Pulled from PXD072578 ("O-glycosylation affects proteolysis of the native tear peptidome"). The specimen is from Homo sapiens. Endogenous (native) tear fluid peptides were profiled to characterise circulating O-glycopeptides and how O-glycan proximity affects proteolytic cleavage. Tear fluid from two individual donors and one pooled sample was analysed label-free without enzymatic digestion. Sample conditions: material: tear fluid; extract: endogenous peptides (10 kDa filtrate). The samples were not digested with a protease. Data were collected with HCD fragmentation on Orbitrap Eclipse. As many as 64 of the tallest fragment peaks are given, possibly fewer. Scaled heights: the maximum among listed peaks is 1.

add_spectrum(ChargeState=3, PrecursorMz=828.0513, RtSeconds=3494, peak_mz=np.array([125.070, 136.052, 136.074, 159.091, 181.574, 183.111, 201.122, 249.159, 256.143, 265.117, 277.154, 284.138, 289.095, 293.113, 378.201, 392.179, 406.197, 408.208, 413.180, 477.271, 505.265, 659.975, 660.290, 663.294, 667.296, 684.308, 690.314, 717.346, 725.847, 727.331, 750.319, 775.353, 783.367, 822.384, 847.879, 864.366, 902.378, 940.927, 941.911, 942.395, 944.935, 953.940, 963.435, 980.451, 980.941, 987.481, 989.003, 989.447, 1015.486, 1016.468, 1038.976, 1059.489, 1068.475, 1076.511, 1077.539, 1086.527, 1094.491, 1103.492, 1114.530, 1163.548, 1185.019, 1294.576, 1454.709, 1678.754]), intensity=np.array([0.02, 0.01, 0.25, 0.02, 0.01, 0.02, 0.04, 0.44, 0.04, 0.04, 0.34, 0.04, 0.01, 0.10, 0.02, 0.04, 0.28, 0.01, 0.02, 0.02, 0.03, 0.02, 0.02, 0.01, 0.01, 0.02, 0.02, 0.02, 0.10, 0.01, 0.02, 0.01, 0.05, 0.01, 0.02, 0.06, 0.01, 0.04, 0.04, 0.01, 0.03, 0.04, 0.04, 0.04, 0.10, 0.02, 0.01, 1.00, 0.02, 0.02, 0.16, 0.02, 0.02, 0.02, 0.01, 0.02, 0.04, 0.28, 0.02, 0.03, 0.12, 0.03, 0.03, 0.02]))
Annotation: 663.294 y5+ | 750.319 y6+ +S | 864.366 y7+ +N | 963.435 y8+ +V | 1076.511 y9+ +L | 1163.548 y10+ +S | 1294.576 y11+ +M | 725.847 y12++ +R | 783.367 y13++ +D | 847.879 y14++ +E | 940.927 y15++ +W | 989.447 y16++ +P | 1038.976 y17++ +V | 1103.492 y18++ +E | 1185.019 y19++ +Y | 277.154 b2+ +IY | 406.197 b3+ +E | 505.265 b4+ +V | 1059.489 y9-NH3+ | 717.346 y12-NH3++ | 980.451 y16-H2O++ | 980.941 y16-NH3++ | 1094.491 y18-H2O++ | 249.159 a2+ | 378.201 a3+ | 477.271 a4+ | 822.384 precursor-NH3+++ | 183.111 int SL-H2O | 201.122 int SL | 256.143 int PW-CO | 265.117 int YE-CO | 284.138 int PW | 289.095 int C[+57.0215]Q | 293.113 int YE | 392.179 int YEV | 413.180 int PWE | 684.308 int PWEDR | 136.074 Imm-Y | 159.091 Imm-W
Rank 1: IYEVPWEDRMSLVNSRC[+57.0215]QEA
Probability: 99%
Other possibilities: none close
Mods: carbamidomethylation on C17
Elemental formula: C106H164N30O35S2
Calculated mass: 2481.1417 Da
Mass error: -3.9 ppm
Share of listed intensity explained: 90%
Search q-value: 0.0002
Measured neutral mass: 2481.132 Da
Stretches of unproven order: R16-A20